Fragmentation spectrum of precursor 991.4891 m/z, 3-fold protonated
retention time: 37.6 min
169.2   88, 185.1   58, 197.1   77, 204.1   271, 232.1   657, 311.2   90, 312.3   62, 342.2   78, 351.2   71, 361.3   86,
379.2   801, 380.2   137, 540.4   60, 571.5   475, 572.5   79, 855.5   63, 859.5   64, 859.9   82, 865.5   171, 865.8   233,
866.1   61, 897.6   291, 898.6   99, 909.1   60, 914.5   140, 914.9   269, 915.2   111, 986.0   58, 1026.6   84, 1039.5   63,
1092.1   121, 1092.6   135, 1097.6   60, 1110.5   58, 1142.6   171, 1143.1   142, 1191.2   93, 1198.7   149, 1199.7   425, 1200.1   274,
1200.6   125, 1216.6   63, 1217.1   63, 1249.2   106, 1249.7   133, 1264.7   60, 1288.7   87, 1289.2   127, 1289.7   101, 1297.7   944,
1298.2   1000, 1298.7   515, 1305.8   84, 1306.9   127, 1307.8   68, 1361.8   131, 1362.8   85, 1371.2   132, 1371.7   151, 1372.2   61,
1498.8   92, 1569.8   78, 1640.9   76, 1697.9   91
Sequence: C(+57.02)AFPVNTSINEVAAHYTAEPNDPITIK
Match probability: 99%
Other contenders: none close
Theoretical neutral mass: 2971.4386 Da; Precursor error: +2.3 ppm; Intensity explained: 58%; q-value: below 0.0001; Protein: Methionine aminopeptidase (map, A9A368); Protein positions: 48-74; Taxon: Nitrosopumilus maritimus; Precursor neutral mass: 2971.445 Da; Stretches of unproven order: C1-A2, S8-V12, P20-D22, P23-I24, T25-K27
Annotation: 204.1 = a_2, 232.1 = b_2, 351.2 = a_3, 361.3 = y_3, 379.2 = b_3, 380.2 = b_3 isotope, 571.5 = y_5, 572.5 = y_5 isotope, 865.8 = y_24^3+, 897.6 = y_8, 898.6 = y_8 isotope, 914.9 = y_25^3+, 1026.6 = y_9, 1039.5 = y_19-H2O^2+, 1092.1 = y_20^2+, 1097.6 = y_10, 1142.6 = y_21^2+, 1198.7 = y_11, 1199.7 = y_22^2+, 1216.6 = b_11-NH3, 1249.2 = y_23^2+, 1288.7 = y_24-H2O^2+, 1297.7 = y_24^2+, 1306.9 = b_24^2+, 1361.8 = y_12, 1362.8 = y_12 isotope, 1371.2 = y_25^2+, 1498.8 = y_13, 1569.8 = y_14, 1640.9 = y_15

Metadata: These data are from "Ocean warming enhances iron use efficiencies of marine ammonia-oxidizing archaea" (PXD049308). The sample was prepared from Nitrosopumilus maritimus SCM1. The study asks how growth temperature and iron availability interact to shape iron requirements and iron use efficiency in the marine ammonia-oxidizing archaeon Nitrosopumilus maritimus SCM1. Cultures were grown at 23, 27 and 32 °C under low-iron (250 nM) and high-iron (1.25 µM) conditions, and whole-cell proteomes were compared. Conditions of this sample: strain: SCM1; material: whole cells; medium: trace metal clean medium with 1 mM ammonia. Protease for the digest: trypsin. The measurements were made on Orbitrap Fusion. Expect fragment mass errors of up to 0.5 m/z.